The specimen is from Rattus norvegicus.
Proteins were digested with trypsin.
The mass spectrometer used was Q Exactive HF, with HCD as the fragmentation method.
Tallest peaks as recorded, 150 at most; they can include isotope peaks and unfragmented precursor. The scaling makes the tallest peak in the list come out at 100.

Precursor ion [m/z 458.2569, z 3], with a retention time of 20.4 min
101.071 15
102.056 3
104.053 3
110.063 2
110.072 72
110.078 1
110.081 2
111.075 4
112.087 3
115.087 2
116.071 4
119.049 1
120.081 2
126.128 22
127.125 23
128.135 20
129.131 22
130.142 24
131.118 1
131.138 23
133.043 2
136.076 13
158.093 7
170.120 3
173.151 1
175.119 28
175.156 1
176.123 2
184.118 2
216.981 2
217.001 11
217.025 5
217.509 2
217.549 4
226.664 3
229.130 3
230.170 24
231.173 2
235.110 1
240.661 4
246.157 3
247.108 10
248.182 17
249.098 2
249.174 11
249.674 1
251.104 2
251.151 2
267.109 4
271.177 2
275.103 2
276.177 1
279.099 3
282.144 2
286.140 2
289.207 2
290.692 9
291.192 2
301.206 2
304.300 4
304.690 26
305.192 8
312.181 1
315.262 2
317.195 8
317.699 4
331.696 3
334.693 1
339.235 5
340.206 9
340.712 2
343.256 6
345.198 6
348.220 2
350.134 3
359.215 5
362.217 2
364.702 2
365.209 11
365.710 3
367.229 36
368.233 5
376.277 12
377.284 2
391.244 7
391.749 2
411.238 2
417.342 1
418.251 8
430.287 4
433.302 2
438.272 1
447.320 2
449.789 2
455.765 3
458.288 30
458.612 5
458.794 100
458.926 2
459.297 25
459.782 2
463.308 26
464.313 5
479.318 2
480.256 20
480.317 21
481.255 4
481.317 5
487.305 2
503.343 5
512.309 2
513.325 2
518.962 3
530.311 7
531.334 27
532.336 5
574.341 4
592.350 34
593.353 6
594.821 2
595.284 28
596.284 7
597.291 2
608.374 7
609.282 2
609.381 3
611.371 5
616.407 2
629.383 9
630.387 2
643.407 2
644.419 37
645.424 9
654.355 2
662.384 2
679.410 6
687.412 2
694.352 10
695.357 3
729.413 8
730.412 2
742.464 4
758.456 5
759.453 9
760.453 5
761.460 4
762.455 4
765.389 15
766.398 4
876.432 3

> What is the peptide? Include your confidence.
* (tmt)-HLQAVDYAAR [0.99]

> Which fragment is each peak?
101.07 Imm-Q, 110.07 Imm-H, 111.08 Imm-H isotope, 112.09 Imm-R-NH3, 126.13 reporter ion, 127.13 reporter ion, 128.14 reporter ion, 129.13 reporter ion, 130.14 reporter ion, 131.14 reporter ion, 136.08 Imm-Y, 158.09 y(1)-NH3+, 175.12 y(1)+, 176.12 y(1)+ isotope, 184.12 b(1)++, 229.13 y(2)-NH3+, 230.17 intact tag, 231.17 intact tag isotope, 235.11 internal-YA, 240.66 b(2)++, 246.16 y(2)+, 251.10 internal-DY-CO, 279.10 internal-DY, 286.14 internal-AVD, 304.69 b(3)++, 305.19 b(3)++ isotope, 317.20 y(3)+, 331.70 b(4)-NH3++, 339.24 a(1)+, 340.21 b(4)++, 350.13 internal-DYA, 367.23 b(1)+, 368.23 b(1)+ isotope, 480.26 y(4)+, 480.32 b(2)+, 481.26 y(4)+ isotope, 481.32 b(2)+ isotope, 595.28 y(5)+, 596.28 y(5)+ isotope, 597.29 y(5)+ 2nd isotope, 608.37 b(3)+, 609.38 b(3)+ isotope, 662.38 b(4)-NH3+, 679.41 b(4)+, 694.35 y(6)+, 695.36 y(6)+ isotope, 765.39 y(7)+, 766.40 y(7)+ isotope
Likely co-fragmented peptide: (tmt)-STILHESK(tmt) (3+), giving 376.28 y(1)+, 418.25 b(2)+, 463.31 y(2)+, 531.33 b(3)+, 592.35 y(3)+, 644.42 b(4)+, 729.41 y(4)+